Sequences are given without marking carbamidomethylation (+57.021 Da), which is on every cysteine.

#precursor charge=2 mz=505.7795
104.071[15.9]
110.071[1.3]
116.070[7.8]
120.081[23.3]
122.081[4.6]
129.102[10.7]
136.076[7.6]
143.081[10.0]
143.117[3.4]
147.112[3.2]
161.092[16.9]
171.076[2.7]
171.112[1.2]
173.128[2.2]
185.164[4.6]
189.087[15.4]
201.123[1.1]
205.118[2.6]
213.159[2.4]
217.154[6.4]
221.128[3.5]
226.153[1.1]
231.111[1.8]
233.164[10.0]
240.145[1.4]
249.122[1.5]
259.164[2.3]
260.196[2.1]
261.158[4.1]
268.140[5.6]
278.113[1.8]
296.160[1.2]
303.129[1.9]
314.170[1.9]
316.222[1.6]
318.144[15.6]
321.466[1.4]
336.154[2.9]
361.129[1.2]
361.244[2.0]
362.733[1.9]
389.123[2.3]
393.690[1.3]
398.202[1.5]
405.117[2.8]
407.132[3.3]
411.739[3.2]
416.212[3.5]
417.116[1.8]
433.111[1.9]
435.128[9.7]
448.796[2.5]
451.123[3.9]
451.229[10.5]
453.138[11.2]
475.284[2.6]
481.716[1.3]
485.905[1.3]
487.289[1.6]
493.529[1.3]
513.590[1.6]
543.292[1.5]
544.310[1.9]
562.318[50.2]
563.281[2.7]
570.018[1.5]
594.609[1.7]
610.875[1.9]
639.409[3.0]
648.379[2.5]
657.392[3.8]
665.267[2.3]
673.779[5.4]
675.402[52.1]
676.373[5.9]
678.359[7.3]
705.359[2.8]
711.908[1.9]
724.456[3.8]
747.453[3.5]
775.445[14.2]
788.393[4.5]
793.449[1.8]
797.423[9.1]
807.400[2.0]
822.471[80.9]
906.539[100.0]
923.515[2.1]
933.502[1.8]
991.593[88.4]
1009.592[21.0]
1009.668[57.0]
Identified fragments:
147.112	y(1)
260.196	y(2)
361.244	y(3)
475.284	y(4)
562.318	y(5)
675.402	y(6)
822.471	y(7)
411.739	y(7) 2+
923.515	y(8)
189.087	b(2)
336.154	b(3)
129.102	y(1)-H2O
544.310	y(5)-H2O
657.392	y(6)-H2O
171.076	b(2)-H2O
318.144	b(3)-H2O
161.092	a(2)
303.129	int. SNT
416.212	int. LSNT
120.081	imm. F
Top hit: STFLSNTLK, probability 99%
Elemental formula: C45H75N11O15
Theoretical neutral mass: 1009.5444 Da
Intensity explained: 36%
Bond coverage: 8 of 8
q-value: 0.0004
Protein's organism: Homo sapiens
Precursor neutral mass: 1009.544 Da

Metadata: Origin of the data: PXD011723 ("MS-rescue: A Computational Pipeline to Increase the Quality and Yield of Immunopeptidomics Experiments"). In terms of species, the sample is from Homo sapiens. The peptides under study were measured in the absence of a protease digestion step. Spectra from Orbitrap Fusion Lumos.